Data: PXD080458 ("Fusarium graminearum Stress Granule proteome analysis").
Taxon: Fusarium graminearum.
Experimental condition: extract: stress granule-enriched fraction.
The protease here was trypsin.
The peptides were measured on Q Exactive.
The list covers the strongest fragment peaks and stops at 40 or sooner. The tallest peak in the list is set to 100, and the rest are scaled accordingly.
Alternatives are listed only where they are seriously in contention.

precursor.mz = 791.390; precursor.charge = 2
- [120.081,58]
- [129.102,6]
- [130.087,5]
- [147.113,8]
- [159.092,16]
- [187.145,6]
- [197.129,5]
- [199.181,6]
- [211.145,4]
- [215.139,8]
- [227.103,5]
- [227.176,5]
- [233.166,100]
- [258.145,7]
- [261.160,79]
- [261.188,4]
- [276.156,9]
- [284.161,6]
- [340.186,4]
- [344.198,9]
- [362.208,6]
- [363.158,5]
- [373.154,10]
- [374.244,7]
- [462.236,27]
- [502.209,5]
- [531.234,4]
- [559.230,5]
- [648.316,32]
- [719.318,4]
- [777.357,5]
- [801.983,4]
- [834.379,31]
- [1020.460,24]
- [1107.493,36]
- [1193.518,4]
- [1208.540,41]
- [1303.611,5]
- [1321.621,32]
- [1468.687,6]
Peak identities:
| m/z | ion |
|---|---|
| 147.113 | y1 +K |
| 276.156 | y2 +E |
| 462.236 | y3 +W |
| 648.316 | y4 +W |
| 777.357 | y5 +E |
| 834.379 | y6 +G |
| 1020.460 | y7 +W |
| 1107.493 | y8 +S |
| 1208.540 | y9 +T |
| 1321.621 | y10 +L |
| 1468.687 | y11 +F |
| 261.160 | b2 +IF |
| 374.244 | b3 +L |
| 129.102 | y1-H2O |
| 130.087 | y1-NH3 |
| 258.145 | y2-H2O |
| 1303.611 | y10-H2O |
| 233.166 | a2 |
| 187.145 | internal LT-CO |
| 197.129 | internal LT-H2O |
| 215.139 | internal LT |
| 344.198 | internal FLT-H2O |
| 362.208 | internal FLT |
| 373.154 | internal WGE |
| 502.209 | internal EWW |
| 559.230 | internal WGEW |
| 120.081 | imm F |
| 159.092 | imm W |
Best hit: IFLTSWGEWWEK (prob. 99%)
Theoretical neutral mass: 1580.7664 Da; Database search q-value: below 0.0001; Order taken from the database: none